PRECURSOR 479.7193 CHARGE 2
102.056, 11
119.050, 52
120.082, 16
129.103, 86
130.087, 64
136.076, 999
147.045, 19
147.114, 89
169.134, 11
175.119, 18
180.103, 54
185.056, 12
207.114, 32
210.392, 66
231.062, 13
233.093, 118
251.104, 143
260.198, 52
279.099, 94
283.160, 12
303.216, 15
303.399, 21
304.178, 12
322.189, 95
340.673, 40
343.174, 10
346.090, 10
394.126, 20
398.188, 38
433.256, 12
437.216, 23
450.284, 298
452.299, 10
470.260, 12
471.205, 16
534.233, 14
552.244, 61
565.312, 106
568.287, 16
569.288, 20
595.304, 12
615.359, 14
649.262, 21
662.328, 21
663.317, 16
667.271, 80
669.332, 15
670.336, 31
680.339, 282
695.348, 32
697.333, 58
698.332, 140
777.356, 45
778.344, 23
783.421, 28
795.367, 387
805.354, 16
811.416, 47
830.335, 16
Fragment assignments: y1 +K (147.11), y2 +R (303.22), y3 +F (450.28), y4 +D (565.31), y4 2+ (283.16), y5 +D (680.34), y5 2+ (340.67), y6 +D (795.37), y6 2+ (398.19), b2 +YD (279.10), b3 +D (394.13), y1-H2O (129.10), y1-NH3 (130.09), y3-NH3 (433.26), y5-H2O (662.33), y5-NH3 (663.32), y6-H2O (777.36), y6-NH3 (778.34), a2 (251.10), precursor-NH3 2+ (471.21), internal-DD (231.06), internal-FR (304.18), internal-DDD (346.09), internal-DDFR (534.23), imm F (120.08), imm Y (136.08)
Peptide: YDDDFRK
Match confidence: near certain
PTMs: none
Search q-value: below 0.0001
Measured neutral mass: 957.424 Da

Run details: Species sampled: Drosophila melanogaster. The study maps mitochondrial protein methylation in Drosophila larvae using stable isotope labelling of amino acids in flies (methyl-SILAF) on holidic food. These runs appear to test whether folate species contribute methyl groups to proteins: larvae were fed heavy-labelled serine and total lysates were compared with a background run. The proteins underwent trypsin digestion. Fragmented by HCD.